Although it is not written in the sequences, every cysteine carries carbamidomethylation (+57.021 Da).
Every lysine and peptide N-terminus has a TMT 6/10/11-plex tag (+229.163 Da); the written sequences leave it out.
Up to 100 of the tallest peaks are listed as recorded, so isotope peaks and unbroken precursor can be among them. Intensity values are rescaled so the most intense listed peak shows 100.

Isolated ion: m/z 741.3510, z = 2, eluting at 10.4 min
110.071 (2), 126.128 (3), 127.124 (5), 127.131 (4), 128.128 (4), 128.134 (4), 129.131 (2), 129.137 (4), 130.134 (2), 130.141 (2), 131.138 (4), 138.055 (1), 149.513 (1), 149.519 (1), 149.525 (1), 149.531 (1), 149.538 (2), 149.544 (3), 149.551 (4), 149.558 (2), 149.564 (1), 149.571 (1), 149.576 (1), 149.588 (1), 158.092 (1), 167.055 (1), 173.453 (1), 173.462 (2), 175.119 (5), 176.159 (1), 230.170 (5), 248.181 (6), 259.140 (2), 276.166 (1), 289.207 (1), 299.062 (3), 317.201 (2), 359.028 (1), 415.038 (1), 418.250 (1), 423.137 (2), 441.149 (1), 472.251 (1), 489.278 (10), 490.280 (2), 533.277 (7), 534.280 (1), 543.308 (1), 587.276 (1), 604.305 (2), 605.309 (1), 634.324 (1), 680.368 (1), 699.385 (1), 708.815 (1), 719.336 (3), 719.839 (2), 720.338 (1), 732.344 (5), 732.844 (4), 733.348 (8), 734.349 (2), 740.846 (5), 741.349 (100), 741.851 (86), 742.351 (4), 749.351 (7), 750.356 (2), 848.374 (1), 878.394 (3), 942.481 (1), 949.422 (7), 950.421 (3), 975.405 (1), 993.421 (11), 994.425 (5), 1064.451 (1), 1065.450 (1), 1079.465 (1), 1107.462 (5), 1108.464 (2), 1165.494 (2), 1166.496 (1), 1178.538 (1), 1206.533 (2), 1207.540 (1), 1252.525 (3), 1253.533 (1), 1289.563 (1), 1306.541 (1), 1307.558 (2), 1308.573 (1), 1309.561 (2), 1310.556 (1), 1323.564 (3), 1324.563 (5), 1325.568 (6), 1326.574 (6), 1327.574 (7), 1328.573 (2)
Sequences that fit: {"STDTDEDNVTR": 0.99}
Elemental formula: C55[13C]4H97N16[15N]O27
Calculated monoisotopic mass: 1480.6844 Da
Share of listed intensity explained: 79%
Protein match: Calcium-binding tyrosine phosphorylation-regulated protein (CABYR, O75952)
Location: 102-112
Neutral mass: 1480.687 Da
Stretches of unproven order: none
Assignments: tag reporter (126.128), tag reporter (127.124), tag reporter (127.131), tag reporter (128.128), tag reporter (128.134), tag reporter (129.131), tag reporter (129.137), tag reporter (130.134), tag reporter (130.141), tag reporter (131.138), y1-NH3 (158.092), y1 (175.119), cleaved tag (230.170), y2-NH3 (259.140), y2 (276.166), a1 (289.207), b1 (317.201), b2 (418.250), y4-NH3 (472.251), y4 (489.278), y4 isotope (490.280), b3 (533.277), b3 isotope (534.280), y5-NH3 (587.276), y5 (604.305), y5 isotope (605.309), b4 (634.324), prec-H2O^2+ (732.344), prec-H2O^2+ isotope (732.844), y6 (733.348), y6 isotope (734.349), prec^2+ (741.349), prec^2+ isotope (741.851), prec^2+ 2nd isotope (742.351), b5 (749.351), b5 isotope (750.356), y7 (848.374), b6 (878.394), y8 (949.422), y8 isotope (950.421), b7-H2O (975.405), b7 (993.421), b7 isotope (994.425), y9 (1064.451), y9 isotope (1065.450), a8 (1079.465), b8 (1107.462), b8 isotope (1108.464), y10 (1165.494), y10 isotope (1166.496), a9 (1178.538), b9 (1206.533), b9 isotope (1207.540), b10-H2O (1289.563)

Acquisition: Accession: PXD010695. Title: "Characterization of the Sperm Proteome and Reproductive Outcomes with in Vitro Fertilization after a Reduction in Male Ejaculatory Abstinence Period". The sample derives from Homo sapiens. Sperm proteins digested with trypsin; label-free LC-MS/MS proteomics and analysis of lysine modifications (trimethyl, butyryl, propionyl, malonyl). Conditions of this sample: material: sperm from semen; clinical group: normal. Proteins were digested with trypsin. For these measurements the instrument was Orbitrap Fusion and fragmentation was done by HCD.